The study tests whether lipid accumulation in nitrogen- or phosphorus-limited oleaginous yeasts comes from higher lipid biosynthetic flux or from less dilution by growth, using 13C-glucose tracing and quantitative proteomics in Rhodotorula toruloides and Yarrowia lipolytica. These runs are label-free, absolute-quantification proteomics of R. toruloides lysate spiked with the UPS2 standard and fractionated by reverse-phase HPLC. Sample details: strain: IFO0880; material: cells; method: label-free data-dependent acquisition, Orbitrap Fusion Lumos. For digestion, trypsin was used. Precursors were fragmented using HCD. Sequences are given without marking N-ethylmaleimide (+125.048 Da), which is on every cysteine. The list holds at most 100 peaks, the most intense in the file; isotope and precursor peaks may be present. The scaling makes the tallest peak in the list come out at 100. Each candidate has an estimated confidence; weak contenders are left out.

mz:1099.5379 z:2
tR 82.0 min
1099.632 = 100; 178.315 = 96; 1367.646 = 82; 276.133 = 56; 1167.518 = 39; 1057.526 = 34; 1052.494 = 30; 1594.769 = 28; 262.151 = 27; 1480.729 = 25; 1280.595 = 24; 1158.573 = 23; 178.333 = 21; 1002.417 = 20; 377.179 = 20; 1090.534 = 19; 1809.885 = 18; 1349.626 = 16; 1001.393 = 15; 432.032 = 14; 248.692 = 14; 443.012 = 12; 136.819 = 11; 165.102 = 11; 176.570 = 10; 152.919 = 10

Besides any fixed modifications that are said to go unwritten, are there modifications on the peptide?
Negative.

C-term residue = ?
Arginine, written R.

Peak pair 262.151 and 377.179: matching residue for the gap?
The step is 115.028; aspartate (D) has residue mass 115.027 and matches it.

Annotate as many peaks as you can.
y2 (262.151) | y3 (377.179) | y9 (1052.494) | y10 (1167.518) | y11 (1280.595) | y12 (1367.646) | y13 (1480.729) | y14 (1594.769) | y16 (1809.885) | b2 (276.133) | y12-H2O (1349.626) | precursor-H2O++ (1090.534)

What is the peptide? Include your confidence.
FQISQNLSLDGTQEFLDSR
ID confidence: near certain, 99%
Other candidates: none in contention

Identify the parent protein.
Putative WD repeat protein (FGENESH: predicted gene_16.119, A0A0K3CRA4, Rhodotorula toruloides), residues 639 to 657; number of other genes with the same peptide: 1.